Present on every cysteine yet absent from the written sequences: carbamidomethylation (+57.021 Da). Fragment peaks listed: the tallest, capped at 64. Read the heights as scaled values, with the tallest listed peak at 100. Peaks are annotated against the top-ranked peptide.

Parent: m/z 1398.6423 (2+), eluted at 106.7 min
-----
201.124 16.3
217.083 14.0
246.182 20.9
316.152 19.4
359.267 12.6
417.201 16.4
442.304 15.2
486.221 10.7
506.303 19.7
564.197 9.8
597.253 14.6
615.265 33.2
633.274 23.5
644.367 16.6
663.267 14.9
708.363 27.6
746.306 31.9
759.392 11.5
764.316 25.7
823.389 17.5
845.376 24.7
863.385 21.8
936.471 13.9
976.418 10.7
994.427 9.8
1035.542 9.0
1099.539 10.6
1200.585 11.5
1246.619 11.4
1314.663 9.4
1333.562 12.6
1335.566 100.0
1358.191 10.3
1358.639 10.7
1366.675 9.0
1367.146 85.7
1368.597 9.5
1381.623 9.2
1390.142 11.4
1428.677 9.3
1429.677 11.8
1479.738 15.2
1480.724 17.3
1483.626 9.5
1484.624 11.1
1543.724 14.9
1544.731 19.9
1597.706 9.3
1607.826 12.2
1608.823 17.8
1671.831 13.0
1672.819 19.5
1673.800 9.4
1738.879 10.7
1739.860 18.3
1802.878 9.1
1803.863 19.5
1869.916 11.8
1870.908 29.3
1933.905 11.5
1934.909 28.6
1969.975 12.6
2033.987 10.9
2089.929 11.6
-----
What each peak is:
* 246.18 = y2 +VK
* 359.27 = y3 +L
* 506.30 = y4 +M(+15.99)
* 708.36 = y6 +SD
* 823.39 = y7 +D
* 936.47 = y8 +L
* 1099.54 = y9 +Y
* 1200.59 = y10 +T
* 1543.72 = y13 +DDL
* 1671.83 = y14 +K
* 1802.88 = y15 +M
* 1933.91 = y16 +M
* 201.12 = b2 +TV
* 316.15 = b3 +D
* 417.20 = b4 +T
* 633.27 = b6 +SE
* 764.32 = b7 +M
* 863.39 = b8 +V
* 994.43 = b9 +M
* 1368.60 = b12 +MKD
* 1483.63 = b13 +D
* 442.30 = y4-64
* 644.37 = y6-64
* 759.39 = y7-64
* 1035.54 = y9-64
* 1607.83 = y14-64
* 1869.92 = y16-64
* 486.22 = b5-18
* 615.27 = b6-18
* 746.31 = b7-18
* 845.38 = b8-18
* 976.42 = b9-18
* 1390.14 = parent-17^2
* 217.08 = int(DT)
* 1484.62 = b13 iso1
* 1544.73 = y13 iso1
* 1608.82 = y14-64 iso1
Proposed sequence: TVDTSEMVMMKDDLTYLDSDM(+15.99)LVK - near certain, 99%
Mods: oxidation on M21
Theoretical neutral mass: 2795.2625 Da
Precursor error: +2.7 ppm
Share of listed intensity explained: 53%
Backbone bonds with an ion: 19 of 23
Neutral mass: 2795.270 Da
Residues the ladder does not order: T1-V2, S5-E6, S19-D20, V23-K24

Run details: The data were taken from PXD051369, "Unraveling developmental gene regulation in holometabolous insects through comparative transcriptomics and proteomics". The sample comes from Bombyx mori. The sample: material: whole animal; time: pupa, day 3 post-pupation; stage: pupa. The digest was prepared with trypsin. Spectra were acquired by HCD fragmentation; the instrument was Orbitrap Exploris 480.